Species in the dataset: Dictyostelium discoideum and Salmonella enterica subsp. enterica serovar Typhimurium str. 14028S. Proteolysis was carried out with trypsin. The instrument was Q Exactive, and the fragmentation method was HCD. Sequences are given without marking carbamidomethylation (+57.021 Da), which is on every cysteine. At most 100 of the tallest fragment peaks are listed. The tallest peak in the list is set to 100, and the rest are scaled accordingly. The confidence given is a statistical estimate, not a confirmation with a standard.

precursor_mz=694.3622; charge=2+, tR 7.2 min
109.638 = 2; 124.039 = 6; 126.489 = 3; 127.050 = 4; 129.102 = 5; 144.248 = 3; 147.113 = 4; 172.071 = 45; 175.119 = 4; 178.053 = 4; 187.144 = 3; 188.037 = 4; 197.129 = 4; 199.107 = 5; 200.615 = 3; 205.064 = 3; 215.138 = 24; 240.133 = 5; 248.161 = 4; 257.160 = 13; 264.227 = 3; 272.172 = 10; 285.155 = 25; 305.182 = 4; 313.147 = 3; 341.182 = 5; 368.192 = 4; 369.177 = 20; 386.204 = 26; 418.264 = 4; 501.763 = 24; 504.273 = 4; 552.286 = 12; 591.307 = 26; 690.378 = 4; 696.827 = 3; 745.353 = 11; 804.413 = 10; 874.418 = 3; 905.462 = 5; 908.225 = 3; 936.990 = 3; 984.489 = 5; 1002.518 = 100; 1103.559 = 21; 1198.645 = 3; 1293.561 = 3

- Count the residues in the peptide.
  Residue count: 13.

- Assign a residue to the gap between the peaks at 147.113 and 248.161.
  The match is threonine (T): gap 101.048, residue mass 101.048.

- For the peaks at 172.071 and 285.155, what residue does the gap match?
  A difference of 113.084 is observed; it matches leucine or isoleucine (L/I), residue mass 113.084.

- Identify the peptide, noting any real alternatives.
  GNITPTNVSQQTK [0.99]

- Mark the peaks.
  147.11 = y1 | 248.16 = y2 | 504.27 = y4 | 591.31 = y5 | 690.38 = y6 | 804.41 = y7 | 905.46 = y8 | 1002.52 = y9 | 501.76 = y9++ | 1103.56 = y10 | 552.29 = y10++ | 172.07 = b2 | 285.16 = b3 | 386.20 = b4 | 129.10 = y1-H2O | 1198.65 = y11-H2O | 368.19 = b4-H2O | 369.18 = b4-NH3 | 257.16 = a3 | 187.14 = int. IT-CO | 197.13 = int. IT-H2O | 199.11 = int. TP | 215.14 = int. IT | 313.15 = int. PTN

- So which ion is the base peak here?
  m/z: 1002.518 | Ion: y9 | Description: the last 9 residues (PTNVSQQTK), charge 1+

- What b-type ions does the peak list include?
  b2, b3 and b4.

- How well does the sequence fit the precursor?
  The calculated value is m/z 694.3624, and the resulting error is -0.3 ppm.